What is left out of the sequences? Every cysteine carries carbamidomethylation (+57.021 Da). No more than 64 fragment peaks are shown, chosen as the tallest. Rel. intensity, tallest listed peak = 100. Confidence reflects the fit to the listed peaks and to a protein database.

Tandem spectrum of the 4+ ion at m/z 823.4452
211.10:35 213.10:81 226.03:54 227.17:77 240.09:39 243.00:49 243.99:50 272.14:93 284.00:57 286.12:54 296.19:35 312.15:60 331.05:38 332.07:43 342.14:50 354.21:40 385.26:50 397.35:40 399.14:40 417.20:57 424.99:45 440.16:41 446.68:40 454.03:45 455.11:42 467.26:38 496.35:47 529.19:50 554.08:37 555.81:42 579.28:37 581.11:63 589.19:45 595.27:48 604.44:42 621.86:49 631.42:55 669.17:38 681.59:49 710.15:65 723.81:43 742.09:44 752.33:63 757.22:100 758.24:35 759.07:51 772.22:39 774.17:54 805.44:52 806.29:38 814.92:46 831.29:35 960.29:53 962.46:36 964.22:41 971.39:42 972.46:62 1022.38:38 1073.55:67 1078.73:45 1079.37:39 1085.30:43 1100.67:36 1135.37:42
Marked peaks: 467.26 b4, 752.33 b7
Peptide call: KLPQVDAPDFDQILSQLPTADQLPDIATIK
Estimated confidence: probable, 90%
Mods: none
Formula: C148H240N36O48
Theoretical neutral mass: 3289.7446 Da
Precursor error: +2.2 ppm
Matched intensity: 3%
Cleavages seen: 2 of 29
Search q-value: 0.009
Protein match: Uncharacterized protein YhgE (yhgE, P32399)
Location: 381-410
Taxon: Bacillus subtilis
Stretches of unproven order: K1-Q4, V5-A7, P8-K30

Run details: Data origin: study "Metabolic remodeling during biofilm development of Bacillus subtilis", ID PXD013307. Taxon: Bacillus subtilis subsp. subtilis NCIB 3610 = ATCC 6051 = DSM 10. Recorded for this sample: strain: NCIB 3610; material: pellicle biofilm cells; time: 32 h. The proteins had been digested by trypsin. The fragments were produced by HCD. The fragment scans are low resolution (about ±0.5 m/z).